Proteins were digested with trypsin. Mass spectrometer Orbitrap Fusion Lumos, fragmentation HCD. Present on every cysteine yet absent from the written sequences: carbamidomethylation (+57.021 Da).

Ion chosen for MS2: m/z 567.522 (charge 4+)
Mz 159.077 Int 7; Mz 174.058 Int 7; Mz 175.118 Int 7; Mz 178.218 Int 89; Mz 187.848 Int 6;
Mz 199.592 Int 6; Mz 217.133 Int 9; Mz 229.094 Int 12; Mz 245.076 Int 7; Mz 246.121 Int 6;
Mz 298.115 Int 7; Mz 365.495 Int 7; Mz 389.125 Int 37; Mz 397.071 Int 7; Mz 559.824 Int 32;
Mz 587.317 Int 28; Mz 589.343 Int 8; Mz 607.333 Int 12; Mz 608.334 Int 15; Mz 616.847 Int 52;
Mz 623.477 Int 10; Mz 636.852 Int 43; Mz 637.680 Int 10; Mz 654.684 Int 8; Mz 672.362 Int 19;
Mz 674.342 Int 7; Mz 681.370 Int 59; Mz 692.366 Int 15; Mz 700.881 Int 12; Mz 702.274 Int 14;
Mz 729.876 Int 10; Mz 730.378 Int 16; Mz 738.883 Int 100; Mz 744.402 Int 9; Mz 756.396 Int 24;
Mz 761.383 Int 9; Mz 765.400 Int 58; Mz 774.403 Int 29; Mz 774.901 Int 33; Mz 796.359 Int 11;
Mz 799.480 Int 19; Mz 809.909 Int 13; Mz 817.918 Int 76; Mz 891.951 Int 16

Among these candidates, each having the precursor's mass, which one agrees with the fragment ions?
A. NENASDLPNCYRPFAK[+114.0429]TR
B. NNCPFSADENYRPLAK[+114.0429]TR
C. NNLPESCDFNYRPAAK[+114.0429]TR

B, peptide NNCPFSADENYRPLAK[+114.0429]TR. For the b and y ions, the match counts are 2 for A, 11 for B and 3 for C.

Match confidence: near certain, 99%
Peak annotations: {"y1": 175.118, "y4": 589.343, "y6": 799.480, "y8++": 559.824, "y9++": 616.847, "y10++": 681.370, "y11++": 738.883, "y12++": 774.403, "y13++": 817.918, "b2": 229.094, "b3": 389.125, "y9-NH3++": 608.334, "y10-H2O++": 672.362, "y11-H2O++": 729.876, "y12-H2O++": 765.400, "b6-H2O": 702.274, "int(SA)": 159.077, "int(DE)": 245.076, "y11-H2O++ 13C": 730.378, "y12++ 13C": 774.901}